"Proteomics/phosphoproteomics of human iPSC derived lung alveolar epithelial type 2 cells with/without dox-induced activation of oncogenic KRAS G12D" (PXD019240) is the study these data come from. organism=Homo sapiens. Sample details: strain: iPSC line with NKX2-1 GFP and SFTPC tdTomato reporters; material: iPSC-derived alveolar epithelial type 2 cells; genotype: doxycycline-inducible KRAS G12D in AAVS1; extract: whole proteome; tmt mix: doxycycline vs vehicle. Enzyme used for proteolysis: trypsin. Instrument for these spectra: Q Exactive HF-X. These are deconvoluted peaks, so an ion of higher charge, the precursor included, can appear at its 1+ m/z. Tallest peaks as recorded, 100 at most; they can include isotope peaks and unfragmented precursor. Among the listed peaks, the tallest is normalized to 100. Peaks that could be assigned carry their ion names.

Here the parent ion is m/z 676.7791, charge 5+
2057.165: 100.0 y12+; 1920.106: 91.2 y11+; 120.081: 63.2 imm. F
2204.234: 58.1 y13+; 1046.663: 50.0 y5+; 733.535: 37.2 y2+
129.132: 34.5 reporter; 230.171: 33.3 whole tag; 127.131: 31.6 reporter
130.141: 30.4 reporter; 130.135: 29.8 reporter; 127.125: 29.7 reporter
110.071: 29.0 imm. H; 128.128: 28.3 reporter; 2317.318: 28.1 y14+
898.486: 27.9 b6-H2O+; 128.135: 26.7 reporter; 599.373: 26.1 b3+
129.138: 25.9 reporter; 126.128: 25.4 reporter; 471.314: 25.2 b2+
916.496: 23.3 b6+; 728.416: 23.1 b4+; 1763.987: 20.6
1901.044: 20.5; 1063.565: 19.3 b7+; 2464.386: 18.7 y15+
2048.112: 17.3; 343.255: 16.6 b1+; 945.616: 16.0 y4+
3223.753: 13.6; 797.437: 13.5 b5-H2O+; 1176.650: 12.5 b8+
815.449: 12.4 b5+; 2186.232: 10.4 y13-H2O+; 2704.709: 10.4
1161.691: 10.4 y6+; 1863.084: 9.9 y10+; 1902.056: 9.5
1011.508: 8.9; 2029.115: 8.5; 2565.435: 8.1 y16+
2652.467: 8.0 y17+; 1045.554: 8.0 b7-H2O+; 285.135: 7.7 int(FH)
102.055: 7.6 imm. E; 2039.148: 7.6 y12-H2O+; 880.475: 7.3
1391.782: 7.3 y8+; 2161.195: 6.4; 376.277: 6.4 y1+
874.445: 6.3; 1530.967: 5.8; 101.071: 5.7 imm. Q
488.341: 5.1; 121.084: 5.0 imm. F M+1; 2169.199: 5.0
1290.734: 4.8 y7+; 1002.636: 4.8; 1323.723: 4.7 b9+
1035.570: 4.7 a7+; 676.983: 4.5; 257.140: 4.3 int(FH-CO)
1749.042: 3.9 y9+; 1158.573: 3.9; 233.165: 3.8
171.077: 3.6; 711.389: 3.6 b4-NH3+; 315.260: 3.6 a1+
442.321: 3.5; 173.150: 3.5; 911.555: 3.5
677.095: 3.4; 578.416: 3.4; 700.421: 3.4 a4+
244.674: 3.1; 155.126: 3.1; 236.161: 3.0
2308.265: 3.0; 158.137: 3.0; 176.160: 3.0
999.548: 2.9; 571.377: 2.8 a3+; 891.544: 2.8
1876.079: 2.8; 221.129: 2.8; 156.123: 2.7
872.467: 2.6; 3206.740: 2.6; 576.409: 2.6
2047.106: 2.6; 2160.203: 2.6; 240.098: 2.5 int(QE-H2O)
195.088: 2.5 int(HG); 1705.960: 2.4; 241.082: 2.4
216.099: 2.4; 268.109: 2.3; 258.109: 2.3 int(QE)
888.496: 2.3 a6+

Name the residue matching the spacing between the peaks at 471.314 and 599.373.
The match is glutamine (Q): gap 128.059, residue mass 128.059.

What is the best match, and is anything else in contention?
(+229.16)-LQQESTFLFHGNK(+229.16)TEDTPDK(+229.16)K(+229.16)
Probability: 99%

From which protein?
Nuclear pore complex protein Nup50 (NUP50, Q9UKX7), residues 230 to 250.